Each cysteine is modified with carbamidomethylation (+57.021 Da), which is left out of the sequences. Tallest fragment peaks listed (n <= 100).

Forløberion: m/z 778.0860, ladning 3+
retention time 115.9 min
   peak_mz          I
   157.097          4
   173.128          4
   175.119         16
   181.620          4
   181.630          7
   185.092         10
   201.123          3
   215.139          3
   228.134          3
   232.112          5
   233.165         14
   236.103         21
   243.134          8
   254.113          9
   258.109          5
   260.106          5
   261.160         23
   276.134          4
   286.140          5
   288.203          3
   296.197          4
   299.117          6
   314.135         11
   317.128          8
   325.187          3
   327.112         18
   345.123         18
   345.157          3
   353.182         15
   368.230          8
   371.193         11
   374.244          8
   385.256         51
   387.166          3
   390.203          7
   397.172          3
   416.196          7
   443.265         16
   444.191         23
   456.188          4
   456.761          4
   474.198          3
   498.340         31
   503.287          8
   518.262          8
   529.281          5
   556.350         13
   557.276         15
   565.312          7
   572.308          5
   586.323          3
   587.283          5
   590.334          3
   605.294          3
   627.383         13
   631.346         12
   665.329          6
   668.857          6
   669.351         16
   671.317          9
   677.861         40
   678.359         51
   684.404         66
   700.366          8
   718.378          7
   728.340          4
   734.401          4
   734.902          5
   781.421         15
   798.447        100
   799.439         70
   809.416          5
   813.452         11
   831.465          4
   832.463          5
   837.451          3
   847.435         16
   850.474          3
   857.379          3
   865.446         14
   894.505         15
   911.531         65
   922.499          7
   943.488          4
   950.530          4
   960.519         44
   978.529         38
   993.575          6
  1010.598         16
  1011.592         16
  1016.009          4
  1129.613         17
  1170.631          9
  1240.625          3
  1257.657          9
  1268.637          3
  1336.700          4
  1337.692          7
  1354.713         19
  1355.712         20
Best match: LFLEQFSIPSCVLNGELPLR, near certain
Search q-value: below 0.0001; Neutral mass: 2331.236 Da; Order taken from the database: L1-F2, F6-S7
Fragment assignments: 798.447 (y(7)); 684.404 (y(6)); 911.531 (y(8)); 678.359 (y(12)++ iso1); 385.256 (y(3)); 960.519 (b(8)-H2O); 677.861 (y(12)++); 978.529 (b(8)); 498.340 (y(4)); 444.191 (PSCV internal); 261.160 (b(2)); 1355.712 (y(12) iso1); 1354.713 (y(12)); 345.123 (PSC internal); 327.112 (PSC-H2O internal); 669.351 (y(12)-NH3++); 1011.592 (y(9) iso1); 175.119 (y(1)); 847.435 (b(7)-H2O); 1010.598 (y(9)); 781.421 (y(7)-NH3); 894.505 (y(8)-NH3); 353.182 (LEQ-H2O internal); 557.276 (PSCVL internal); 233.165 (a(2)); 865.446 (b(7)); 627.383 (y(5)); 631.346 (b(5)); 371.193 (LEQ internal); 185.092 (PS internal); 671.317 (PSCVLN internal); 1170.631 (y(10)); 1257.657 (y(11)); 243.134 (LE internal); 503.287 (b(4)); 518.262 (FLEQ internal); 374.244 (b(3)); 368.230 (y(3)-NH3); 1337.692 (y(12)-NH3); 390.203 (FLE internal); 668.857 (y(12)-H2O++); 993.575 (y(9)-NH3); 260.106 (CV internal); 258.109 (EQ internal); 734.902 (y(13)++ iso1); 232.112 (CV-CO internal); 950.530 (a(8)); 276.134 (QF internal); 734.401 (y(13)++); 1336.700 (y(12)-H2O); 173.128 (SI-CO internal); 157.097 (PS-CO internal); 837.451 (a(7)); 228.134 (LN internal); 288.203 (y(2)); 1240.625 (y(11)-NH3); 201.123 (SI internal); 215.139 (LE-CO internal)

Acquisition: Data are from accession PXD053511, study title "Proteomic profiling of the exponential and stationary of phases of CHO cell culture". Source species: Cricetulus griseus. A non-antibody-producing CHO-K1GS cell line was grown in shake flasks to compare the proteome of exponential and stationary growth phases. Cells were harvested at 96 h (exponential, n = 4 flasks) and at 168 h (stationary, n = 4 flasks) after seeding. Recorded for this sample: strain: CHO-K1GS (non-antibody producing); material: cell pellet; medium: CD FortiCHO with 4 mM L-glutamine; treatment: cycloheximide before harvest; dose: 100 µg/ml for 5 min; time: 96 h (exponential phase). The proteins had been digested by trypsin. MS instrument: Orbitrap Eclipse | fragmentation: HCD.